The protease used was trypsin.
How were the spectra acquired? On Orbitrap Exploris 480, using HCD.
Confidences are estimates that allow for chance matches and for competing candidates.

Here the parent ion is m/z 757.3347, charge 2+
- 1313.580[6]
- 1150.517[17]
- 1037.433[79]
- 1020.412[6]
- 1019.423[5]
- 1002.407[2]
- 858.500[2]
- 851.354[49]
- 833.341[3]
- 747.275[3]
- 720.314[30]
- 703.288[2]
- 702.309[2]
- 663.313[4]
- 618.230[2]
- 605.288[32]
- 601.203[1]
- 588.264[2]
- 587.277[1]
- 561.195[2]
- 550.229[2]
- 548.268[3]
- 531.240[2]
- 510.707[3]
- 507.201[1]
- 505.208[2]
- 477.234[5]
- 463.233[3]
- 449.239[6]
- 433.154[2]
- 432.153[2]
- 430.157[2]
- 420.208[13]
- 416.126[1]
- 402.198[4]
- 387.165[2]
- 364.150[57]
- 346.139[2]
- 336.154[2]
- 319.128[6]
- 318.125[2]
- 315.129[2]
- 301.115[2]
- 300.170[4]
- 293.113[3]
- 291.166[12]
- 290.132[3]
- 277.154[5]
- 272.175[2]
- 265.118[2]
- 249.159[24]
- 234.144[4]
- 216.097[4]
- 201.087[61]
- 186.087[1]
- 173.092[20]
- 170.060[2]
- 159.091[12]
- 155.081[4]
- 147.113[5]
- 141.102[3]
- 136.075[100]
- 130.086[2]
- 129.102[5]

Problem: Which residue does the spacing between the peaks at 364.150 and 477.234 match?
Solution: The interval measures 113.084 and matches leucine or isoleucine (L/I), residue mass 113.084.

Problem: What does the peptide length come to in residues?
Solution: The peptide has 13 residues.

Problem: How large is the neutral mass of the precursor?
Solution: 1512.655 Da, where the mass equals 2 times (m/z − 1.00728).

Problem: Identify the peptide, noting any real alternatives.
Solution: AEYIWMDGQEGSK
Certainty: near certain, 99%

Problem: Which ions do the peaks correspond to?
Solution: y(1) 147.113 | y(2) 234.144 | y(3) 291.166 | y(4) 420.208 | y(5) 548.268 | y(6) 605.288 | y(7) 720.314 | y(8) 851.354 | y(9) 1037.433 | y(10) 1150.517 | y(11) 1313.580 | b(2) 201.087 | b(3) 364.150 | b(4) 477.234 | b(5) 663.313 | y(1)-H2O 129.102 | y(1)-NH3 130.086 | y(4)-H2O 402.198 | y(5)-NH3 531.240 | y(6)-H2O 587.277 | y(6)-NH3 588.264 | y(7)-H2O 702.309 | y(7)-NH3 703.288 | y(8)-H2O 833.341 | y(9)-H2O 1019.423 | y(9)-NH3 1020.412 | y(9)-NH3++ 510.707 | b(3)-H2O 346.139 | a(2) 173.092 | a(3) 336.154 | a(4) 449.239 | int(GQ) 186.087 | int(YI-CO) 249.159 | int(EY-CO) 265.118 | int(IW-CO) 272.175 | int(YI) 277.154 | int(WM-CO) 290.132 | int(EY) 293.113 | int(IW) 300.170 | int(DGQ) 301.115 | int(GQE) 315.129 | int(WM) 318.125 | int(DGQE) 430.157 | int(MDGQ) 432.153 | int(WMD) 433.154 | int(YIW) 463.233 | Y immonium 136.075 | W immonium 159.091

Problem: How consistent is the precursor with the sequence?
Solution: Error in ppm: -0.4 (calculated m/z 757.3350).

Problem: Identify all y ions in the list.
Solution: y1, y2, y3, y4, y5, y6, y7, y8, y9, y10 and y11.

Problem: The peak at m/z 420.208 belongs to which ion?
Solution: The ion y(4) gives the peak at m/z 420.208; it corresponds to the last 4 residues (EGSK), charge 1+.

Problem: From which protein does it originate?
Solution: Glutamine synthetase (AXG93_2899s1310, A0A176VCM0), residues 91 to 103; it is shared, with other genes numbering 1.